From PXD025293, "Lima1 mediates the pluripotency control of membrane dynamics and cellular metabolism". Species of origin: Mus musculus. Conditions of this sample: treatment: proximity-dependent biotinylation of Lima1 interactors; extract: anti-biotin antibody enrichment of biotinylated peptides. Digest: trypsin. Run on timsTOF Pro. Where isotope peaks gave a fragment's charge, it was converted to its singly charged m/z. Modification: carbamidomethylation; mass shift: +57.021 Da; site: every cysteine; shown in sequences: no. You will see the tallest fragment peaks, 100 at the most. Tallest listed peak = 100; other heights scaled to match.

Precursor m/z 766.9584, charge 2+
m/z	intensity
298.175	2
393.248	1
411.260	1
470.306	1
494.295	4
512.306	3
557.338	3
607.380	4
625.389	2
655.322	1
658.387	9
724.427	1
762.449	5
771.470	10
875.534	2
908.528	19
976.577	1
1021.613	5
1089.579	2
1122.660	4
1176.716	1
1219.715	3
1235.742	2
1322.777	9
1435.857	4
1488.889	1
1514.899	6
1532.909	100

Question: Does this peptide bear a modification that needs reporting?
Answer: No, there is none to report.

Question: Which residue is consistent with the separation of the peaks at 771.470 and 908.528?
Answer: The gap equals 137.058 and corresponds to histidine (H), which has a residue mass of 137.059.

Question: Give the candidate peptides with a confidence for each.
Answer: PLSLTIHLTSPVVR
How sure: high, 99%
Close rivals: none found

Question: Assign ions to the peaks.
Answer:
298.175 → b3
393.248 → b4-H2O
411.260 → b4
470.306 → y4
494.295 → b5-H2O
512.306 → b5
557.338 → y5
607.380 → b6-H2O
625.389 → b6
658.387 → y6
762.449 → b7
771.470 → y7
875.534 → b8
908.528 → y8
976.577 → b9
1021.613 → y9
1122.660 → y10
1235.742 → y11
1322.777 → y12
1435.857 → y13
1532.909 → p